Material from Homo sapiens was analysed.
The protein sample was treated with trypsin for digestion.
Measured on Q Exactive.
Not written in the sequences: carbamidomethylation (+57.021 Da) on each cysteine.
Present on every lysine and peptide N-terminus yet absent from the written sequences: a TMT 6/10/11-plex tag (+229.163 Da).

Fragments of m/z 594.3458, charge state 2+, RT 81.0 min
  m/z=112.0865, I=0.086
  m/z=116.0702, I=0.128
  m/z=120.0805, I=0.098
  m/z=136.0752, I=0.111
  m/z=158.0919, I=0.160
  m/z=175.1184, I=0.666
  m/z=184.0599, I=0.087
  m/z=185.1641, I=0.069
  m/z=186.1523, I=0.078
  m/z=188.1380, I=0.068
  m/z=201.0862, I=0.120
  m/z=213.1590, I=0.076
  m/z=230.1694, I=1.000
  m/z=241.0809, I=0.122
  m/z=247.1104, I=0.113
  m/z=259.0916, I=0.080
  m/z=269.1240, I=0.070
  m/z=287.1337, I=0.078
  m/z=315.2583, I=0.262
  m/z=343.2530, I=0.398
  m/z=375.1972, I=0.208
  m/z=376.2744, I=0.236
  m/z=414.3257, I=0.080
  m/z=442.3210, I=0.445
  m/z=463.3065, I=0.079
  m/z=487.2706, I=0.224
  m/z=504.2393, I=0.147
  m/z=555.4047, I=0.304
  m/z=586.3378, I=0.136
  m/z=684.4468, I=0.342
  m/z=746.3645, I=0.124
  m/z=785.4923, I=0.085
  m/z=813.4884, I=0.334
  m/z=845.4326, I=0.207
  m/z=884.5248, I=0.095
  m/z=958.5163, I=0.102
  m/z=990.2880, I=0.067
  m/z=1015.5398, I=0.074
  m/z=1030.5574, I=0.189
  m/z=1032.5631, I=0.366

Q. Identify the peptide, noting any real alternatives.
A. LVIEEAER
Probability: 99%

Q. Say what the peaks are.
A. 112.0865 immonium R-17; 158.0919 y1-17; 175.1184 y1; 185.1641 internal VI-28; 201.0862 internal EA; 213.1590 internal VI; 230.1694 whole tag; 241.0809 internal EE-18; 259.0916 internal EE; 287.1337 y2-17; 315.2583 a1; 343.2530 b1; 375.1972 y3; 414.3257 a2; 442.3210 b2; 504.2393 y4; 555.4047 b3; 684.4468 b4; 746.3645 y6; 785.4923 a5; 813.4884 b5; 845.4326 y7; 884.5248 b6

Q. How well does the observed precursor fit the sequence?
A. The theoretical m/z is 594.3453, which gives an error of +0.8 ppm.

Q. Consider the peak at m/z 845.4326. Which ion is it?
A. The ion observed at m/z 845.4326 is y7. It represents the last 7 residues (VIEEAER), charge 1+.

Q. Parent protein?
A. T-complex protein 1 subunit delta (CCT4, P50991), residues 396 to 403.